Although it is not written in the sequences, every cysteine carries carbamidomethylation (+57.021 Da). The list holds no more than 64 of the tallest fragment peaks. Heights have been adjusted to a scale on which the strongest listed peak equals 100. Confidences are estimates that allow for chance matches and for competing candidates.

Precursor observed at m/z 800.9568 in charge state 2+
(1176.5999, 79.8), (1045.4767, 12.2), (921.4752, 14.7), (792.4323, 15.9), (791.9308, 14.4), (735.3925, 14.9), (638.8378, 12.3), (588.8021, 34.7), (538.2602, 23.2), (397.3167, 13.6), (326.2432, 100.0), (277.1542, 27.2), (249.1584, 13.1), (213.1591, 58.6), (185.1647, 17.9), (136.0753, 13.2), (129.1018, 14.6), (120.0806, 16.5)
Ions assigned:
  538.2602 y5
  1176.5999 y13
  588.8021 y13(2+)
  213.1591 b2
  326.2432 b3
  185.1647 a2
Candidate: VILVPGAAAGTLGPDHI
Match confidence: 0.90
Close rivals: nothing close
Modifications: none
Chemical formula: C73H121N19O21
Monoisotopic mass: 1599.8984 Da
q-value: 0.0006
Neutral mass: 1599.899 Da
Stretches of unproven order: V1-I2, P5-L12, G13-I17

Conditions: Sample details: material: biological traces on historical clothing; extract: SDS-PAGE single band, trypsin digest. Digestion of the proteins employed trypsin. Data were collected on Orbitrap Astral.